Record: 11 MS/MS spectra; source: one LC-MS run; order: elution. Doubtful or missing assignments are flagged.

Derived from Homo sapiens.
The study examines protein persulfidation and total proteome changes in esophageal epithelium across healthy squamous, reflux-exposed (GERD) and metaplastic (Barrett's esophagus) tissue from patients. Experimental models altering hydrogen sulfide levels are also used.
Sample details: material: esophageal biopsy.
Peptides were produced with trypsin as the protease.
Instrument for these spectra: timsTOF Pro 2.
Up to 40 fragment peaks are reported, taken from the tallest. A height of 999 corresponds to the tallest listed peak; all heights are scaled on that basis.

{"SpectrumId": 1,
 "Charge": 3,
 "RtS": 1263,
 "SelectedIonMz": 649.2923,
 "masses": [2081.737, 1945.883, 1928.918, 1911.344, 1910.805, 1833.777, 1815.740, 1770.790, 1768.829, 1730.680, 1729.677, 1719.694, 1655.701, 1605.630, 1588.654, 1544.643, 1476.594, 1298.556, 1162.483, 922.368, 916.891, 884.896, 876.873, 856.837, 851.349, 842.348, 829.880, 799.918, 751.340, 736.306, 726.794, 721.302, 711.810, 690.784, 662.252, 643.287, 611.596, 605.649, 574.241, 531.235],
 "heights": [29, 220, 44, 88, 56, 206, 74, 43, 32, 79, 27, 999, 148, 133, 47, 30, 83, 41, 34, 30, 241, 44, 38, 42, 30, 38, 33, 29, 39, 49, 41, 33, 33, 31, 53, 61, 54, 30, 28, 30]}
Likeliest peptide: none found
Observed mass: 1944.855 Da

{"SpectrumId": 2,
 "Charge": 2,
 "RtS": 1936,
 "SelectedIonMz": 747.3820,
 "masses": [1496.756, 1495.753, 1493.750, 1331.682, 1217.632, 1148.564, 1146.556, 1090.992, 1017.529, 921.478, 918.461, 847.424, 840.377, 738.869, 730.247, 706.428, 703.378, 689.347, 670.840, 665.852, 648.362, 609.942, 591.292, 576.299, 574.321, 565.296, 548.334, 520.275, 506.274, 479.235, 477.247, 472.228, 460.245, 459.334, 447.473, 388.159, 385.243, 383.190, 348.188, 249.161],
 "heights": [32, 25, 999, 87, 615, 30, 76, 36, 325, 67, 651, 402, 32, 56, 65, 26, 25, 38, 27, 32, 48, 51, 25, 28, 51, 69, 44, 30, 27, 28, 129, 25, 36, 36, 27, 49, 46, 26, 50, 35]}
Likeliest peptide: YLAEVATGDDKK[Formyl]R
How sure: weak, 45%
Alternatives: YLAEVATGDDK[Formyl]KR - weak, 40%
The site of the modification is ambiguous.
From protein: 14-3-3 protein sigma (SFN, P31947)
Residues: 130-142
Species: Homo sapiens
Observed mass: 1492.749 Da
Fragment ions (best match): a2 = 249.161, b3 = 348.188, y4 = 574.321, b5 = 576.299, y12++ = 665.852, y5 = 689.347, parent-NH3++ = 738.869, y7 = 847.424, y8 = 918.461, y9 = 1017.529, y10 = 1146.556, y11 = 1217.632, parent = 1493.750

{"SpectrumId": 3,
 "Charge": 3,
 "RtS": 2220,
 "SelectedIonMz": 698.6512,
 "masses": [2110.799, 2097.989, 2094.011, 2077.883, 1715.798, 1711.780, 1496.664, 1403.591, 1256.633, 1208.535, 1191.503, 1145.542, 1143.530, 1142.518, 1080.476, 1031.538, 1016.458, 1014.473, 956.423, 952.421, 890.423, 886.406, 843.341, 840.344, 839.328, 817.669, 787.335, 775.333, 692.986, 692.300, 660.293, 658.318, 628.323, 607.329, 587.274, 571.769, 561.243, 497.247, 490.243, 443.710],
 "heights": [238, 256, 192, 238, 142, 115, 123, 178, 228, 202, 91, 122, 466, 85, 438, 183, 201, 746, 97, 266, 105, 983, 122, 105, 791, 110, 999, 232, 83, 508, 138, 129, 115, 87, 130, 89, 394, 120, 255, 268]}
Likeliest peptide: RAM[Oxidation]ADPEVQQIM[Dioxidation]SDPAMR
How sure: very weak, 20%
Alternatives: RAM[Oxidation]ADPEVQQIMSDPAM[Dioxidation]R - very weak, 15%
The site of the modification is ambiguous.
Observed mass: 2092.932 Da
Fragment ions (best match): b8++ = 443.710, b5-CH4SO = 497.247, b5 = 561.243, b10++ = 571.769, parent-NH3+++ = 692.986, b7 = 787.335, y7 = 839.328, b8 = 886.406, y8 = 952.421, b9 = 1014.473, y9 = 1080.476, b10 = 1142.518, y10-NH3 = 1191.503, y10 = 1208.535

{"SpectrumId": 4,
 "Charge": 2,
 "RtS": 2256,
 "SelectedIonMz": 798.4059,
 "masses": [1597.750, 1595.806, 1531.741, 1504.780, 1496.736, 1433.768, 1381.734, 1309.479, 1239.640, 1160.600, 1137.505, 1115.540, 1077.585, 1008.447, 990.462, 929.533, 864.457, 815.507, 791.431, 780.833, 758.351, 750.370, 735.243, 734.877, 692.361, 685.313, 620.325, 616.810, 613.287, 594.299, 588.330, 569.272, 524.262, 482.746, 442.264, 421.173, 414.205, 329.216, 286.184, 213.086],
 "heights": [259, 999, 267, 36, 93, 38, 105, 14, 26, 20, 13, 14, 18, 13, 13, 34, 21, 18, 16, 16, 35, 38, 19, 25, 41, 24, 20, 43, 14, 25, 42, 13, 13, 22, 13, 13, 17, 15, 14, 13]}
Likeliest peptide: VDAAYM[Oxidation]NKVELQAK
How sure: very strong, 99%
Alternatives: none found
Calculated mass: 1594.8025 Da
Precursor error: -3.3 ppm
Observed mass: 1594.797 Da
Termini: one end was not made by the enzyme
Order not fixed by the main ion series: Y5-M6, K8-V9, L11-K14
Fragment ions: y4-NH3 = 442.264, b10++ = 569.272, y5 = 588.330, b11-H2O++ = 616.810, y10++ = 620.325, y7 = 815.507, y8 = 929.533, b9-H2O = 990.462, b10 = 1137.505, y10 = 1239.640, y12 = 1381.734, y13 = 1496.736, parent = 1595.806

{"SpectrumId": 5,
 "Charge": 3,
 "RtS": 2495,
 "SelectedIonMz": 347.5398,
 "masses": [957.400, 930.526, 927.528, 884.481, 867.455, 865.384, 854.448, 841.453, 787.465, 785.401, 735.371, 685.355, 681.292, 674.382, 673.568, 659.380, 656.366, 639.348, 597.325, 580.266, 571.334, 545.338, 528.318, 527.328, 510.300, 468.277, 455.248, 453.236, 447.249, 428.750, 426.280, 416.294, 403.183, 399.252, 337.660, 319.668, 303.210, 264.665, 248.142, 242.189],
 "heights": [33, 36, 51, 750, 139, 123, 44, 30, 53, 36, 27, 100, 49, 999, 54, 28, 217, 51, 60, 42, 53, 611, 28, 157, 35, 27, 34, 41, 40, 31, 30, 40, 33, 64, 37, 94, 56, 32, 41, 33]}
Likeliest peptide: LAS[Dehydrated]LEELKR
How sure: strong, 90%
Alternatives: none found
Calculated mass: 1039.6026 Da
Precursor error: -4.8 ppm
From protein: Desmoplakin (DSP, P15924)
Residues: 1076-1084
Species: Homo sapiens
Observed mass: 1039.598 Da
Order not fixed by the main ion series: K8-R9
Fragment ions: y4-NH3++ = 264.665, y2 = 303.210, y3 = 416.294, y7++ = 428.750, y4-H2O = 527.328, y4-NH3 = 528.318, y4 = 545.338, y5-H2O = 656.366, y5 = 674.382, y6 = 787.465, y8 = 927.528

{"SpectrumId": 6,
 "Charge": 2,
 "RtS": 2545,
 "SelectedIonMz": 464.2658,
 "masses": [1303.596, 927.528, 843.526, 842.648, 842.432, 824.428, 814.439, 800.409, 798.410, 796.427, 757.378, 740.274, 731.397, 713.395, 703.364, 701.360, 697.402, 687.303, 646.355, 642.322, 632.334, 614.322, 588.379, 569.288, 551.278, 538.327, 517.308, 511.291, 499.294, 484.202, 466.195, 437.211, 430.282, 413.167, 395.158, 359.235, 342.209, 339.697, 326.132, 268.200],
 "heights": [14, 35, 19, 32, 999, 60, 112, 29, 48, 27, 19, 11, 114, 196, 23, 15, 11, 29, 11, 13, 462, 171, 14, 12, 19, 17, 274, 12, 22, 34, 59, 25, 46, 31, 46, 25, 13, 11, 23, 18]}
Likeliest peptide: LT[Dehydrated]VDSAIAR
How sure: moderate, 80%
Alternatives: LTVD[Dehydrated]SAIAR - very weak, 5%
The site of the modification is ambiguous.
From protein: Desmoplakin (DSP, P15924)
Residues: 2067-2075
Species: Homo sapiens
Observed mass: 926.517 Da
Fragment ions (best match): a3 = 268.200, y3-NH3 = 342.209, y3 = 359.235, y4 = 430.282, y5-H2O = 499.294, y5 = 517.308, b6-H2O = 551.278, b6 = 569.288, y6-H2O = 614.322, y6 = 632.334, y7-H2O = 713.395, y7 = 731.397, y8-H2O = 796.427, y8 = 814.439, parent = 927.528

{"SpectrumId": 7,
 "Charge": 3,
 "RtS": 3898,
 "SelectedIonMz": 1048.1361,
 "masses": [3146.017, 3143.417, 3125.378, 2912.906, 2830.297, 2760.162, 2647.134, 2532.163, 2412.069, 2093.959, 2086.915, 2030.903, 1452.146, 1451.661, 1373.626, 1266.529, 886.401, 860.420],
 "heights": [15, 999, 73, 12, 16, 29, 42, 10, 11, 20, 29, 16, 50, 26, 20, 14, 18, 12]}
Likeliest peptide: LQAALDDEEAGGRPAMEP[Oxidation]GNGSLDLGGDSAGR
How sure: very weak, 20%
Alternatives: LQAALDDEEAGGRPAM[Oxidation]EPGNGSLDLGGDSAGR - very weak, 15%
The site of the modification is ambiguous.
Observed mass: 3141.386 Da
Fragment ions (best match): y29 = 2830.297

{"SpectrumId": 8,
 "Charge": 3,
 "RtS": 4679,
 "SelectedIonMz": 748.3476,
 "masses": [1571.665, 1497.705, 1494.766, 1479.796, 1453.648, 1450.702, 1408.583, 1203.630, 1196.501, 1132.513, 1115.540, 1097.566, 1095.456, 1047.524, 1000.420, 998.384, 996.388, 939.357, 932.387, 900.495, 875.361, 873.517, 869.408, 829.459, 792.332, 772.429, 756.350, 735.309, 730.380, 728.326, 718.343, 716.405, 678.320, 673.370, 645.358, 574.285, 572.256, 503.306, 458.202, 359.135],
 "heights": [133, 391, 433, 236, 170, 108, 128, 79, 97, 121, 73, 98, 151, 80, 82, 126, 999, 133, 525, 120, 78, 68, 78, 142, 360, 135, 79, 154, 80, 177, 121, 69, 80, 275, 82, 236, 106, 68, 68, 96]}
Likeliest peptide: VAAQGFVVGAM[Oxidation]TVGMGYSM[Dioxidation]YR
How sure: very weak, 20%
Alternatives: VAAQGFVVGAM[Oxidation]TVGM[Dioxidation]GYSMYR - very weak, 15%
The site of the modification is ambiguous.
Observed mass: 2242.021 Da
Fragment ions (best match): b7 = 673.370, b8 = 772.429, b9 = 829.459, b10 = 900.495, y7 = 939.357, y8 = 996.388, b11 = 1047.524, y9 = 1095.456, y10 = 1196.501

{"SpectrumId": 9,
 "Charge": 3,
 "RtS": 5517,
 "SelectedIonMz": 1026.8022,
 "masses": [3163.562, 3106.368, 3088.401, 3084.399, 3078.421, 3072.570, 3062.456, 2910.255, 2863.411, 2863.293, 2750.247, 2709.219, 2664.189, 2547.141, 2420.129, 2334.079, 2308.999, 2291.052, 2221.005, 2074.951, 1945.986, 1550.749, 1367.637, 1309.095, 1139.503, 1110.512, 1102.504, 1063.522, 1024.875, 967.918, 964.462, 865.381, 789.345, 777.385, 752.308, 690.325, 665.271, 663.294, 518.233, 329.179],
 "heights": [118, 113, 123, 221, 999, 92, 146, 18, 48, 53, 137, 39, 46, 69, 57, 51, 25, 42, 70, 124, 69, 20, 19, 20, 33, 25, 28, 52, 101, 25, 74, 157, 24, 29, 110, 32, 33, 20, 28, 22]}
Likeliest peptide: unidentified
Observed mass: 3077.385 Da

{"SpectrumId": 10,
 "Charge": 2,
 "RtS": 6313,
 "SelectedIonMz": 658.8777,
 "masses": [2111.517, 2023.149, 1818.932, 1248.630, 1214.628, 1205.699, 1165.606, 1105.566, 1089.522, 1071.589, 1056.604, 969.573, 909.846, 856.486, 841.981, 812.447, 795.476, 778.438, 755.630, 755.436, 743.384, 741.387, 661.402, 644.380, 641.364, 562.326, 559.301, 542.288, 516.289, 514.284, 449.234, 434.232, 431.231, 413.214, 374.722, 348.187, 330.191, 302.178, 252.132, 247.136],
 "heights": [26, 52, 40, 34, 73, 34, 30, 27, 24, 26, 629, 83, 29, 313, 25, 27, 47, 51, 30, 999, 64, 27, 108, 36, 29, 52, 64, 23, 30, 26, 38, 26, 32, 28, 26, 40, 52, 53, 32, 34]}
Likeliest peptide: IFSLTPVLDGVR
How sure: strong, 85%
Alternatives: none found
Calculated mass: 1315.7500 Da
Precursor error: -6.9 ppm
From protein: Collagen alpha-1(VII) chain (COL7A1, Q02388)
Residues: 1025-1036
Species: Homo sapiens
Observed mass: 1315.741 Da
Termini: one end was not made by the enzyme
Order not fixed by the main ion series: I1-F2, P6-R12
Fragment ions: b3 = 348.187, y5-NH3 = 542.288, b5 = 562.326, b6-H2O = 641.364, y7 = 755.436, y8 = 856.486, y9 = 969.573, y10 = 1056.604

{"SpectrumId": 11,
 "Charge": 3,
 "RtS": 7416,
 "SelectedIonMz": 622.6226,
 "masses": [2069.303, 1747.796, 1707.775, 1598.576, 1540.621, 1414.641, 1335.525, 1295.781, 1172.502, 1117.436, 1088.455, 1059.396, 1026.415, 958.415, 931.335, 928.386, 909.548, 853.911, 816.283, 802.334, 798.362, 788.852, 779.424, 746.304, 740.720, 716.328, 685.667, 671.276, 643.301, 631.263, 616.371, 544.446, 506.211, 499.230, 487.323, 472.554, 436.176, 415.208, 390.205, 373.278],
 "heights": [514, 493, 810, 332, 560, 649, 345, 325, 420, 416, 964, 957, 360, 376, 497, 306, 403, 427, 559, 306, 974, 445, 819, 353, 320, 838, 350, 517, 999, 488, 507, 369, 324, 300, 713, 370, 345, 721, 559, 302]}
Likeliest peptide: SAIYQLEEEYENLLK and an aluminium ion in place of three protons (+23.958 Da), position not fixed by the fragments
How sure: strong, 90%
Alternatives: none found
From protein: Desmoplakin (DSP, P15924)
Residues: 246-260
Species: Homo sapiens
Observed mass: 1864.846 Da
Fragment ions: y3 = 373.278, y4 = 487.323, y5 = 616.371, y10-H2O++ = 643.301, y11++ = 716.328, y6 = 779.424, y12-H2O++ = 788.852, b8 = 958.415, y9-H2O = 1172.502, y11-NH3 = 1414.641, y13 = 1707.775